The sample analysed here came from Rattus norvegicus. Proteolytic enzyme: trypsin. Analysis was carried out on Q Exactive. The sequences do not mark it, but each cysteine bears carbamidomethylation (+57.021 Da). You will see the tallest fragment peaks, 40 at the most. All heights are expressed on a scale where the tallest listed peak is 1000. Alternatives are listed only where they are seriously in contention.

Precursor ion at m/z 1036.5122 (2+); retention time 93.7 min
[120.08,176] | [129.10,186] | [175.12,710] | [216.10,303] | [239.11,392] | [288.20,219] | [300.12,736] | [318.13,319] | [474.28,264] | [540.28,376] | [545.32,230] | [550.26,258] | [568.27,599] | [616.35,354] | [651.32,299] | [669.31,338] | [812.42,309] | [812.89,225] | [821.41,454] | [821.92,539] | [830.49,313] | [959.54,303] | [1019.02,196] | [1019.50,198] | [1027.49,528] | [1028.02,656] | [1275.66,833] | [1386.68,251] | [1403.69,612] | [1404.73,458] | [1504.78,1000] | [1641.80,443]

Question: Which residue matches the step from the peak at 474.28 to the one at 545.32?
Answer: The distance between the peaks is 71.04, which fits the residue mass of alanine (A), 71.04.

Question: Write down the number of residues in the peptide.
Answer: Peptide length = 18 residues.

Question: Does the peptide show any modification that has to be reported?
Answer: Nope.

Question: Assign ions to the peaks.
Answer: 175.12 [y1], 288.20 [y2], 474.28 [y3], 545.32 [y4], 616.35 [y5], 830.49 [y7], 959.54 [y8], 1275.66 [y11], 1403.69 [y12], 1504.78 [y13], 1641.80 [y14], 821.41 [y14++], 318.13 [b3], 568.27 [b5], 669.31 [b6], 1386.68 [y12-NH3], 812.42 [y14-H2O++], 812.89 [y14-NH3++], 300.12 [b3-H2O], 550.26 [b5-H2O], 651.32 [b6-H2O], 540.28 [a5], 1027.49 [precursor-H2O++], 1028.02 [precursor-NH3++], 239.11 [internal HT]

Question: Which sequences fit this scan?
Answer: ESTIHTQGCVETIAAWLR (confidence 0.99)

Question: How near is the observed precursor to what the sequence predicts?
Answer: Compared with the calculated m/z (1036.5151), the error amounts to -2.8 ppm.

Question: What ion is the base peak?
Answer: Ion y13 is the peak at m/z 1504.78: the last 13 residues (TQGCVETIAAWLR), charge 1+.

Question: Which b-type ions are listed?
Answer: b3, b5 and b6.

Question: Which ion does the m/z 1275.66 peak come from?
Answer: The peak at m/z 1275.66 is the ion y11, which here means the last 11 residues (GCVETIAAWLR), charge 1+.